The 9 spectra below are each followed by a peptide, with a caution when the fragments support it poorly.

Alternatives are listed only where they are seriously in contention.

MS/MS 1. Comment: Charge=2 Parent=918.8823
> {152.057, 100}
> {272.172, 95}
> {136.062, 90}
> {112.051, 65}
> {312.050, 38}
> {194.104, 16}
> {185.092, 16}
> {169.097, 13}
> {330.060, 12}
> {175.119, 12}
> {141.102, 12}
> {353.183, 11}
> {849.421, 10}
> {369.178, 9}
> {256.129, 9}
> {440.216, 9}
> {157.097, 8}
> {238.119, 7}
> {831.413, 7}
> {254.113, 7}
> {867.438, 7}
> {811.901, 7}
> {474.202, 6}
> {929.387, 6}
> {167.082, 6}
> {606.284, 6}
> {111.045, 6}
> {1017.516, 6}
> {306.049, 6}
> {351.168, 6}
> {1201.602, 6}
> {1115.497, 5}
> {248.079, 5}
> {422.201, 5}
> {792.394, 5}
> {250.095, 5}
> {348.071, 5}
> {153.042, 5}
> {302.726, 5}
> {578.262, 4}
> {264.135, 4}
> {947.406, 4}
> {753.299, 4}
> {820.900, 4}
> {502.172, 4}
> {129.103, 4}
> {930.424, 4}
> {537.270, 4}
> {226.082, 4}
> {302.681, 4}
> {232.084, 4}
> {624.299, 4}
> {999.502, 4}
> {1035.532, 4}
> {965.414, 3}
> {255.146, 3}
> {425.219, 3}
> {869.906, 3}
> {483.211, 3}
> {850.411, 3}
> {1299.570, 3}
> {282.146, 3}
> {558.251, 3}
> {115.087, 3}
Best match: APSPSPSPAPPS[Phospho]GSST[Phospho]PR
Conf.: less likely, 25%
Other candidates: APSPSPSPAPPSGS[Phospho]ST[Phospho]PR (less likely, 20%); APSPSPS[Phospho]PAPPSGSST[Phospho]PR (less likely, 15%); APSPSPSPAPPSGSS[Phospho]T[Phospho]PR (less likely, 10%); none of these (less likely, 30%)
Too few site-determining ions to place the modification firmly.
Ions assigned for the leading candidate:
* 175.119 = y1
* 272.172 = y2
* 169.097 = b2
* 256.129 = b3
* 353.183 = b4
* 440.216 = b5
* 537.270 = b6
* 624.299 = b7
* 792.394 = b9
* 255.146 = y2-17
* 753.299 = y7-98
* 947.406 = y9-98
* 474.202 = y9-98^2
* 1115.497 = y11-98
* 558.251 = y11-98^2
* 1299.570 = y13-98
* 238.119 = b3-18
* 422.201 = b5-18
* 606.284 = b7-18
* 141.102 = a2
* 264.135 = int PSP-18
* 282.146 = int PSP
* 369.178 = int PSPS

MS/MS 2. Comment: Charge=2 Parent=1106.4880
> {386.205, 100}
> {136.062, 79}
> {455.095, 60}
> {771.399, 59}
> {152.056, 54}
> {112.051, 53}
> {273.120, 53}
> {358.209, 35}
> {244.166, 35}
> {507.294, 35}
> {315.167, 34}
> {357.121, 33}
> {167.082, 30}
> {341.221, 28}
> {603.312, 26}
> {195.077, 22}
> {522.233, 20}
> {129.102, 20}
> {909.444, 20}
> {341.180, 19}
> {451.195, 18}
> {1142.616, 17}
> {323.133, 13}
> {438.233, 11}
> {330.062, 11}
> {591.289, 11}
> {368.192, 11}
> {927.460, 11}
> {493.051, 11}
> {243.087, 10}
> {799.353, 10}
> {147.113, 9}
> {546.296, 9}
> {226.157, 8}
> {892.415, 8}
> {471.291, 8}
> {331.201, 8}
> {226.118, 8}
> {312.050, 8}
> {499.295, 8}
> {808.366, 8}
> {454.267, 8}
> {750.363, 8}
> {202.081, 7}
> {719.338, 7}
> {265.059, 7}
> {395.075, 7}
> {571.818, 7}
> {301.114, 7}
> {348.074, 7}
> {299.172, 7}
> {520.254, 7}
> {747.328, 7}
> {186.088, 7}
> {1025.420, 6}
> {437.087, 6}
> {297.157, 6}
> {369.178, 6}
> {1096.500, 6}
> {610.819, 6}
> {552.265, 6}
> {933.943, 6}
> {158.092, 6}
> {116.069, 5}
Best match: ISNAIPS[Phospho]PQQASS[Phospho]PAGSQSPK
Conf.: more likely than not, 65%
Other candidates: ISNAIPS[Phospho]PQQAS[Phospho]SPAGSQSPK (less likely, 30%)
Too few site-determining ions to place the modification firmly.
Ions assigned for the leading candidate:
* 147.113 = y1
* 244.166 = y2
* 331.201 = y3
* 546.296 = y5
* 603.312 = y6
* 771.399 = y8
* 1025.420 = y10
* 315.167 = b3
* 386.205 = b4
* 499.295 = b5
* 129.102 = y1-18
* 226.157 = y2-18
* 927.460 = y10-98
* 808.366 = y16-98^2
* 297.157 = b3-18
* 368.192 = b4-18
* 369.178 = b4-17
* 358.209 = a4
* 471.291 = a5
* 226.118 = int PAG
* 273.120 = int SNA
* 299.172 = int NAI

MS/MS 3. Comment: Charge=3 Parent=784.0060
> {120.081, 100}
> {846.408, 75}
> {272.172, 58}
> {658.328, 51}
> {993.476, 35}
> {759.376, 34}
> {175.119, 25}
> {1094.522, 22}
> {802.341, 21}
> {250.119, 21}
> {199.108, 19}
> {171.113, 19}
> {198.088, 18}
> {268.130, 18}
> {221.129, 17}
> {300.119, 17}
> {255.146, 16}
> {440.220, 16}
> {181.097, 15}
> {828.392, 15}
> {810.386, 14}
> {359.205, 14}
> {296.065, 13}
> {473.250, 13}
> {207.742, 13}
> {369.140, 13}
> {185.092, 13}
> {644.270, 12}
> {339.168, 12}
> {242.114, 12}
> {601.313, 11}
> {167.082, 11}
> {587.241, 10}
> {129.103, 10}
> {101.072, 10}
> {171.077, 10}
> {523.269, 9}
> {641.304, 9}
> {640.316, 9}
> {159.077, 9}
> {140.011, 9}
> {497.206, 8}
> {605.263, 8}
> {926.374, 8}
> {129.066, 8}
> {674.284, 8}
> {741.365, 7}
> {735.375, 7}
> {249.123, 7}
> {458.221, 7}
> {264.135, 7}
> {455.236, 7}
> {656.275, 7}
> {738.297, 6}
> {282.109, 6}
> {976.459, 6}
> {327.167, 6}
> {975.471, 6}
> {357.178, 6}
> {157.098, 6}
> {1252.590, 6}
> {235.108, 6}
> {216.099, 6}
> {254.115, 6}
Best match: GAS[Phospho]PSDFGTPTSATFSTGQNSPR
Conf.: about even, 60%
Other candidates: GASPSDFGT[Phospho]PTSATFSTGQNSPR (less likely, 25%); GASPS[Phospho]DFGTPTSATFSTGQNSPR (less likely, 10%)
Too few site-determining ions to place the modification firmly.
Ions assigned for the leading candidate:
* 175.119 = y1
* 272.172 = y2
* 359.205 = y3
* 473.250 = y4
* 658.328 = y6
* 759.376 = y7
* 846.408 = y8
* 993.476 = y9
* 1094.522 = y10
* 1252.590 = y12
* 129.066 = b2
* 296.065 = b3
* 255.146 = y2-17
* 455.236 = y4-18
* 640.316 = y6-18
* 641.304 = y6-17
* 741.365 = y7-18
* 828.392 = y8-18
* 975.471 = y9-18
* 976.459 = y9-17
* 198.088 = b3-98
* 644.270 = b7-98
* 802.341 = b9-98
* 101.072 = a2
* 157.098 = int PS-28
* 159.077 = int GT
* 167.082 = int PS-18
* 171.113 = int TP-28
* 181.097 = int TP-18
* 185.092 = int PS
* 199.108 = int TP
* 221.129 = int TF-28
* 235.108 = int FS
* 249.123 = int TF
* 282.109 = int PSD-18
* 300.119 = int PSD
* 357.178 = int GTPT
* 120.081 = immonium F

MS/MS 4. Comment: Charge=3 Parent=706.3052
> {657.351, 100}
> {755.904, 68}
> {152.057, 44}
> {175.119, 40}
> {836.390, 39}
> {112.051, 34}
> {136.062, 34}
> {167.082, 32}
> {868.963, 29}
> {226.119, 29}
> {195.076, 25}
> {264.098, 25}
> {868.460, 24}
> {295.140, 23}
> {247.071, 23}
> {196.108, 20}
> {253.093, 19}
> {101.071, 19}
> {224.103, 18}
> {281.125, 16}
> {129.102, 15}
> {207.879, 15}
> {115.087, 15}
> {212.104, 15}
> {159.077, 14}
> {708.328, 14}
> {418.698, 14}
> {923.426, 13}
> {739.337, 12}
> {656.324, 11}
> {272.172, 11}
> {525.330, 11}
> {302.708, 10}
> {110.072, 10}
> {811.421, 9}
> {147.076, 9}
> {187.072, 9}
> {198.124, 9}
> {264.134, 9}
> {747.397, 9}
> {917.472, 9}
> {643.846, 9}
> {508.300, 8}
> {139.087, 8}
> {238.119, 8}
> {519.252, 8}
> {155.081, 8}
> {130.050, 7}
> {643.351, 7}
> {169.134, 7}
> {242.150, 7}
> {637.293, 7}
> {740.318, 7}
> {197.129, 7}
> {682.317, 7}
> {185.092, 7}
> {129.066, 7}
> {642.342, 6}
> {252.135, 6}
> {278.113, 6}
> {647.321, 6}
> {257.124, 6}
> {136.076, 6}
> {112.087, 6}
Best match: GS[Phospho]PPTASGALQM[Oxidation]SPGYENTR
Conf.: more likely than not, 65%
Other candidates: GSPPTAS[Phospho]GALQM[Oxidation]SPGYENTR (less likely, 15%); GSPPT[Phospho]ASGALQM[Oxidation]SPGYENTR (less likely, 5%)
Too few site-determining ions to place the modification firmly.
Ions assigned for the leading candidate:
* 175.119 = y1
* 519.252 = y4
* 682.317 = y5
* 739.337 = y6
* 836.390 = y7
* 418.698 = y7^2
* 923.426 = y8
* 224.103 = b3-98
* 637.293 = b8-98
* 708.328 = b9-98
* 101.071 = immonium Q
* 112.087 = immonium R-17
* 136.076 = immonium Y

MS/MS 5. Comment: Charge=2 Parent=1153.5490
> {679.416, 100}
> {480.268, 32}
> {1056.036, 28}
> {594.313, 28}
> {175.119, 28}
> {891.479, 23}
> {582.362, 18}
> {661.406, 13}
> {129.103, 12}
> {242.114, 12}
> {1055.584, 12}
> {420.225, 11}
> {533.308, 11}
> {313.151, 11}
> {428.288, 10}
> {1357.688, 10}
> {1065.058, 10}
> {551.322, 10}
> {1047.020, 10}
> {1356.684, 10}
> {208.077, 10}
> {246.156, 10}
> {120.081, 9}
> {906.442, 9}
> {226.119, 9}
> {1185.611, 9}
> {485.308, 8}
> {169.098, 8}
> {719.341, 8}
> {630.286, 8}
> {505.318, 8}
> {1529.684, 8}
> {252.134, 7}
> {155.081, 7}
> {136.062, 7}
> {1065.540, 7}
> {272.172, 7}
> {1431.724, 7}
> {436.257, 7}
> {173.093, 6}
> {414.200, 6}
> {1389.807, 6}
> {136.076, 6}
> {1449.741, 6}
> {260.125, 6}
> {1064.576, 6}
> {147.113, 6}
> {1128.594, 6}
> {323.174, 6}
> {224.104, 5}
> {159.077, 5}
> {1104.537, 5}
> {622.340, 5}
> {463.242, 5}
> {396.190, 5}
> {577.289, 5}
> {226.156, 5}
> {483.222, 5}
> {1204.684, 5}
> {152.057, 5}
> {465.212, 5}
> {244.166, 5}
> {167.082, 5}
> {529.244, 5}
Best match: DAGS[Phospho]GSLPRT[Phospho]PTDLVPPGPALK
Conf.: less likely, 35%
Other candidates: DAGSGS[Phospho]LPRT[Phospho]PTDLVPPGPALK (less likely, 20%); DAGS[Phospho]GS[Phospho]LPRTPTDLVPPGPALK (less likely, 15%); DAGSGSLPRT[Phospho]PT[Phospho]DLVPPGPALK (less likely, 10%); none of these (less likely, 20%)
Too few site-determining ions to place the modification firmly.
Ions assigned for the leading candidate:
* 147.113 = y1
* 428.288 = y4
* 485.308 = y5
* 582.362 = y6
* 679.416 = y7
* 1204.684 = y12
* 129.103 = y1-18
* 159.077 = a2
* 226.119 = int GPA
* 252.134 = int PPG
* 323.174 = int PGPA
* 420.225 = int PPGPA
* 436.257 = int PGPAL
* 533.308 = int PPGPAL

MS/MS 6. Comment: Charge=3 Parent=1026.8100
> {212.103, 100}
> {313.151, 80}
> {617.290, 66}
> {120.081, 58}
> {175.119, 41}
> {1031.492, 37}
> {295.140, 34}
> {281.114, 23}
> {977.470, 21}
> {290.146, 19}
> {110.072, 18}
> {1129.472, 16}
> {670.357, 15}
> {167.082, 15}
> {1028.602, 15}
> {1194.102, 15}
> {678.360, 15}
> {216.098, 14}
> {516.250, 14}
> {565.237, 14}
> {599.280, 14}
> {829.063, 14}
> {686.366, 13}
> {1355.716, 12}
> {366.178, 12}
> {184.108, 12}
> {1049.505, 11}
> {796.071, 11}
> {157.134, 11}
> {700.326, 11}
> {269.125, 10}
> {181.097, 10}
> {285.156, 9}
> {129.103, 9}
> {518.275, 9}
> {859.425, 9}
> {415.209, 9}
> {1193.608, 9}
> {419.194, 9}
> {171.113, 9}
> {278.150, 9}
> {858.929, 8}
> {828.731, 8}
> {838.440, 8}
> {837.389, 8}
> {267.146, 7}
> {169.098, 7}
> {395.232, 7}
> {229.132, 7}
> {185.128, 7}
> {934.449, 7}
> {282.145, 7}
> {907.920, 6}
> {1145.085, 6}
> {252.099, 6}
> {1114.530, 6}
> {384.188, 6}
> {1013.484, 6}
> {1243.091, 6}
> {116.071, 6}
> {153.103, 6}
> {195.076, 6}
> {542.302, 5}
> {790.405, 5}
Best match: LAPNTPPSLFQPAPSHIT[Phospho]PPHT[Phospho]PTEDR
Conf.: more likely than not, 80%
Other candidates: LAPNTPPSLFQPAPS[Phospho]HITPPHT[Phospho]PTEDR (less likely, 10%); none of these (less likely, 10%)
Too few site-determining ions to place the modification firmly.
Ions assigned for the leading candidate:
* 175.119 = y1
* 290.146 = y2
* 617.290 = y5
* 1129.472 = y9
* 565.237 = y9^2
* 185.128 = b2
* 599.280 = y5-18
* 700.326 = y6-98
* 837.389 = y7-98
* 1031.492 = y9-98
* 516.250 = y9-98^2
* 907.920 = y16-98^2
* 157.134 = a2
* 282.145 = int PPS
* 295.140 = int PNT-18
* 313.151 = int PNT
* 384.188 = int APNT
* 395.232 = int PPSL
* 670.357 = int PPSLFQ
* 110.072 = immonium H
* 120.081 = immonium F

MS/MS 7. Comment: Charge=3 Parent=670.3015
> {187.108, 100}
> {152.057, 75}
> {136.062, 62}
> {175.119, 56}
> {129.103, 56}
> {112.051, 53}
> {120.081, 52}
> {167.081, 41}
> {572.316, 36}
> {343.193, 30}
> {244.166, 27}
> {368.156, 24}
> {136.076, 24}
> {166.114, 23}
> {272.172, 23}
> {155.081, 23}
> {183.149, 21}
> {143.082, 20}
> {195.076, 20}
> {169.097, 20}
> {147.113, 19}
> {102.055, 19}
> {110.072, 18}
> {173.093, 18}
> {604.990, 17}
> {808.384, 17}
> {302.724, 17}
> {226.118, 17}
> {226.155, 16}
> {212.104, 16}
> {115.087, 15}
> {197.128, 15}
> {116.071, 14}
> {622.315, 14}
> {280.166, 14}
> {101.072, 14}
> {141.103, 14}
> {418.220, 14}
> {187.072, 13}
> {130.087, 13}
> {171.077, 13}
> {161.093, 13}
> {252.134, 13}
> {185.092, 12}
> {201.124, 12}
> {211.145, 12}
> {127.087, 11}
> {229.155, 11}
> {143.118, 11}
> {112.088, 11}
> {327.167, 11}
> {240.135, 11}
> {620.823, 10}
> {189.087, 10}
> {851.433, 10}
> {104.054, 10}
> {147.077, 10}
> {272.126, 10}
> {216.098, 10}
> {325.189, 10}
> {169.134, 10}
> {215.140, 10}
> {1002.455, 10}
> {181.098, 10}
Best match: STTAARPPS[Phospho]PPT[Phospho]PAADRR
Conf.: about even, 45%
Other candidates: STT[Phospho]AARPPSPPT[Phospho]PAADRR (less likely, 25%); S[Phospho]TTAARPPSPPT[Phospho]PAADRR (less likely, 5%); none of these (less likely, 25%)
Too few site-determining ions to place the modification firmly.
Ions assigned for the leading candidate:
* 175.119 = y1
* 166.114 = y2^2
* 343.193 = y6^2
* 189.087 = b2
* 171.077 = b2-18
* 272.126 = b3-18
* 851.433 = b9-98
* 161.093 = a2
* 112.088 = immonium R-17

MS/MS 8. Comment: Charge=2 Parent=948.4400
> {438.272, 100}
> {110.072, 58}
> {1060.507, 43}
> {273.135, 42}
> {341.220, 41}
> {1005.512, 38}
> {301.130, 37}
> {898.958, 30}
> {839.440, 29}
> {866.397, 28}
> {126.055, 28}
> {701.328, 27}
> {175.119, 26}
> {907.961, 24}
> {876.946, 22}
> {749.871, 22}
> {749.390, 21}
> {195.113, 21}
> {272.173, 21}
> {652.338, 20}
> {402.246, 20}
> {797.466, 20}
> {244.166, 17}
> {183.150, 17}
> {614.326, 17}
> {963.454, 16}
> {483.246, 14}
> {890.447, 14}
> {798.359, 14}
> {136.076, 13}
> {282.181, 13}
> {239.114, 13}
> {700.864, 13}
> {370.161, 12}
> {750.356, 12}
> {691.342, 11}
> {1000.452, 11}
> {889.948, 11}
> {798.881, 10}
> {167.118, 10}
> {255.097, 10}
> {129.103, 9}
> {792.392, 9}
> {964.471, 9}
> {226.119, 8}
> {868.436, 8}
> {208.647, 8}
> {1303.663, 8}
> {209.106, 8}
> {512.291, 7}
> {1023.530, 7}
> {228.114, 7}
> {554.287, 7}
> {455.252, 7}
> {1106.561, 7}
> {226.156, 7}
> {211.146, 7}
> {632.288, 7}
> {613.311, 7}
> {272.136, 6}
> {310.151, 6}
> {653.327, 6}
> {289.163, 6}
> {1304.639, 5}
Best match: HYPPPPQS[Phospho]AGSSATPPPK
Conf.: less likely, 30%
Other candidates: HYPPPPQSAGSSAT[Phospho]PPPK (less likely, 30%); HYPPPPQSAGSS[Phospho]ATPPPK (less likely, 15%); HYPPPPQSAGS[Phospho]SATPPPK (less likely, 10%)
Too few site-determining ions to place the modification firmly.
Ions assigned for the leading candidate:
* 244.166 = y2
* 341.220 = y3
* 438.272 = y4
* 701.328 = y14^2
* 301.130 = b2
* 129.103 = y1-18
* 226.156 = y2-18
* 1303.663 = y14-98
* 652.338 = y14-98^2
* 700.864 = y15-98^2
* 749.390 = y16-98^2
* 273.135 = a2
* 110.072 = immonium H
* 136.076 = immonium Y

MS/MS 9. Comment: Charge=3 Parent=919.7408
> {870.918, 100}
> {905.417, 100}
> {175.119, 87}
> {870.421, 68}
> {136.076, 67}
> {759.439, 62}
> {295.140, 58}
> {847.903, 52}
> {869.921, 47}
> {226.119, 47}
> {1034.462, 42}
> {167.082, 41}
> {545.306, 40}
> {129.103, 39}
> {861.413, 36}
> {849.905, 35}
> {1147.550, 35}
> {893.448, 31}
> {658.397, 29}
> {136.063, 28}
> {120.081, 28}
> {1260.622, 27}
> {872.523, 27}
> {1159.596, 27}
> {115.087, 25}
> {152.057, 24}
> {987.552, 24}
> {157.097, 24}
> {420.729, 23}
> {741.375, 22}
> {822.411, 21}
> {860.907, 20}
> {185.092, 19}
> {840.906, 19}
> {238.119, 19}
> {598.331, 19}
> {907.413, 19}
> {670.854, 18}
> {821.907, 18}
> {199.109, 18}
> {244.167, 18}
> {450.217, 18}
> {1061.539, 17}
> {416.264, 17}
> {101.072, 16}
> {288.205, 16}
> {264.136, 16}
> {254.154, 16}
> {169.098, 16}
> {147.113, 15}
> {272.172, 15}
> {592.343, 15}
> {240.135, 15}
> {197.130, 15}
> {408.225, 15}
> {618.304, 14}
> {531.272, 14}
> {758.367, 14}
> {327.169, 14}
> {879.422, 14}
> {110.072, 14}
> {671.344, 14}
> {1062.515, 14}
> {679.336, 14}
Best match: VGTSPRPES[Phospho]PAASNS[Phospho]GDDLTIEQLR
Conf.: about even, 50%
Other candidates: VGTSPRPES[Phospho]PAAS[Phospho]NSGDDLTIEQLR (about even, 40%)
Too few site-determining ions to place the modification firmly.
Ions assigned for the leading candidate:
* 175.119 = y1
* 288.205 = y2
* 416.264 = y3
* 545.306 = y4
* 658.397 = y5
* 759.439 = y6
* 872.523 = y7
* 987.552 = y8
* 1159.596 = y10
* 157.097 = b2
* 598.331 = b6
* 240.135 = b3-18
* 327.169 = b4-18
* 893.448 = b9-98
* 1061.539 = b11-98
* 531.272 = b11-98^2
* 129.103 = a2
* 101.072 = immonium Q

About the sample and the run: Taxon: Neurospora crassa. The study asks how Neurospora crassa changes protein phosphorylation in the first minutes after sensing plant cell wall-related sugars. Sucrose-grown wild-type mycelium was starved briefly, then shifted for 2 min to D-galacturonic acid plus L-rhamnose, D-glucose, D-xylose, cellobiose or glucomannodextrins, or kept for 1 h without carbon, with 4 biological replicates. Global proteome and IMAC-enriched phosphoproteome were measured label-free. For digestion, trypsin was used. For these measurements the instrument was Q Exactive.